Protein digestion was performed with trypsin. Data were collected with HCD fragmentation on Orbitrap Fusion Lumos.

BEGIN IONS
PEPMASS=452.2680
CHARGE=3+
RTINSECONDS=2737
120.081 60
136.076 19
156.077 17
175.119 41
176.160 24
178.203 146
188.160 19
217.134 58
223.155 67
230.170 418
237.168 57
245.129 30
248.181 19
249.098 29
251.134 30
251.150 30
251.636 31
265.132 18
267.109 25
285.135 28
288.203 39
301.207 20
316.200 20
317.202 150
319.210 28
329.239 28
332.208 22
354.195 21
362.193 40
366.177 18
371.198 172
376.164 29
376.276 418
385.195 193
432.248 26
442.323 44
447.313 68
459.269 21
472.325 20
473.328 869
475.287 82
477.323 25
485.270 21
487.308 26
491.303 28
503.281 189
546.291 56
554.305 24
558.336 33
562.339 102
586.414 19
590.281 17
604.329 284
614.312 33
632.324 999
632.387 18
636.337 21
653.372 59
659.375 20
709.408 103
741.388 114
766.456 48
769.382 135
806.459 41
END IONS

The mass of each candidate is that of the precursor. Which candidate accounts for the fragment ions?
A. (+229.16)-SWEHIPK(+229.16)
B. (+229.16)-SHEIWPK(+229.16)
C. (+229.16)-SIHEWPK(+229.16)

A

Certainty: very high
Peak annotations:
223.155 int(HI-CO)
230.170 whole tag
237.168 y2^2+
249.098 int(EH-H2O)
251.150 int(HI)
267.109 int(EH)
317.202 b1
376.276 y1
385.195 b4^2+
473.328 y2
475.287 a2
485.270 b2-H2O
503.281 b2
586.414 y3
604.329 a3
614.312 b3-H2O
632.324 b3
741.388 a4
769.382 b4